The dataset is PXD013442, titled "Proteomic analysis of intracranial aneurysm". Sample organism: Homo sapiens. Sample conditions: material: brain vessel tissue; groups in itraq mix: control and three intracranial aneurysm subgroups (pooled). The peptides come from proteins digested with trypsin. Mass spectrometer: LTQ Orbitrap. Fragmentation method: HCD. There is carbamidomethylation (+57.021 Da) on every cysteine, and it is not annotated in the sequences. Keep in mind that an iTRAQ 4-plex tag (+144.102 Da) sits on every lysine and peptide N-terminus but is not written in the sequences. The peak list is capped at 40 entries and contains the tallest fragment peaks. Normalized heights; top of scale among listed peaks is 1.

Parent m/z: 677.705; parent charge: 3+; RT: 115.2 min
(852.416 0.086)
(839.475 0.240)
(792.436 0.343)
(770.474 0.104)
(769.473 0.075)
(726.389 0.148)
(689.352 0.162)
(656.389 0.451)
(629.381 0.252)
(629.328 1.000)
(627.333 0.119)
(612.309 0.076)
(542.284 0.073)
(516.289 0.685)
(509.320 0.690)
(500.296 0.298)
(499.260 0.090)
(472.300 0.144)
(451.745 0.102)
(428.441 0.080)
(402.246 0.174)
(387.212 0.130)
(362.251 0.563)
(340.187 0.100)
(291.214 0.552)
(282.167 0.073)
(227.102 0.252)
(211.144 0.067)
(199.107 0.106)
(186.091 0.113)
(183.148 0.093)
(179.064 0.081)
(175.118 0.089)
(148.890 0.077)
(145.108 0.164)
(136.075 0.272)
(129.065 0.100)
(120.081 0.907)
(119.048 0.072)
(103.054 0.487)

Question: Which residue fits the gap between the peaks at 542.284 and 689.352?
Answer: Observed difference: 147.068. Matching residue: phenylalanine (F). Residue mass: 147.068.

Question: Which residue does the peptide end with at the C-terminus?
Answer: It is lysine (K).

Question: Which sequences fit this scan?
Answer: HPYFYAPELLFFAK (0.99)

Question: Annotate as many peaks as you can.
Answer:
- imm(F), 120.081
- y3, 509.320
- y2, 362.251
- y1, 291.214
- y4, 656.389
- imm(Y), 136.075
- PE internal, 227.102
- intact tag, 145.108
- b4, 689.352
- PE-CO internal, 199.107
- PEL internal, 340.187
- b5, 852.416
- y5, 769.473
- b3, 542.284
- b1, 282.167

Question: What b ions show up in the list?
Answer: b1, b3, b4 and b5.

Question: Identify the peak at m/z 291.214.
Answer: The annotation at m/z 291.214 is y1, which stands for the last residue (K), charge 1+.

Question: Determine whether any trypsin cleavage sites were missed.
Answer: Zero.

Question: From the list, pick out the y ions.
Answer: y1, y2, y3, y4 and y5.